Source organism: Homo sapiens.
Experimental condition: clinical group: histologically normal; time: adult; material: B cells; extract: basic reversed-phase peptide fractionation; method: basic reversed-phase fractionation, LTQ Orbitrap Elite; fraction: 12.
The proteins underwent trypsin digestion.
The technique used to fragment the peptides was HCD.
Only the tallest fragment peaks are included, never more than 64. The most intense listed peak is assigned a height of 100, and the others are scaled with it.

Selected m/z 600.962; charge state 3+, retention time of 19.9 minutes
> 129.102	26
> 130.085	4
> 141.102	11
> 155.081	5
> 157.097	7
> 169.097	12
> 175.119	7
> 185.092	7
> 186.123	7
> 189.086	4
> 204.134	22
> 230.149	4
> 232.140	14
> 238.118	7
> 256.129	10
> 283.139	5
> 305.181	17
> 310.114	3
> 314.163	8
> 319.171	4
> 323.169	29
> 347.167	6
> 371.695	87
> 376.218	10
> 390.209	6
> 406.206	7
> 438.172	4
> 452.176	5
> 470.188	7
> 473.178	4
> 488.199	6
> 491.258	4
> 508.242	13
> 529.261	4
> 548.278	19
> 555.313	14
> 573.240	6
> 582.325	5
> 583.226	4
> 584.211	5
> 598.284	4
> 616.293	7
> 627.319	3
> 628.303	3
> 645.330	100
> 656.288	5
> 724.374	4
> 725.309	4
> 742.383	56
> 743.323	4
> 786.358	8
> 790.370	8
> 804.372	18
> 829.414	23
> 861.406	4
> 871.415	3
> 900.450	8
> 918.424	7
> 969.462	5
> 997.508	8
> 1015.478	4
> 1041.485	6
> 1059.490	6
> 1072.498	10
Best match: STKPN[Deamidated]SSTPASPPGTASGR (99%)
PTMs: deamidation on N5
Elemental formula: C73H121N23O30
Calculated mass: 1799.8650 Da
Explained intensity: 69%
Protein: B-cell linker protein (BLNK, Q8WV28)
Location: 209-227
Species: Homo sapiens
Measured neutral mass: 1799.864 Da
Stretches of unproven order: S1-T2, K3-N5, S7-T8
Peak labels: y7 at 645.330, y8++ at 371.695, y8 at 742.383, y7++ at 323.169, y9 at 829.414, y6 at 548.278, b8 at 804.372, y2 at 232.140, internal PA at 169.097, internal PA-CO at 141.102, b5-H2O++ at 256.129, y7-H2O++ at 314.163, b8-H2O at 786.358, y11 at 997.508, y10 at 900.450, y1 at 175.119, internal SP at 185.092, b6 at 616.293, internal SP-CO at 157.097, y9-H2O++ at 406.206, b11 at 1059.490, b11-H2O at 1041.485, internal PN[Deamidated]SST at 488.199, y4 at 390.209, internal PG at 155.081, y8-H2O at 724.374, y5 at 491.258, b2 at 189.086, internal TK at 230.149, b6-H2O at 598.284, y3 at 319.171, b5 at 529.261, y7-H2O at 627.319, y7-NH3 at 628.303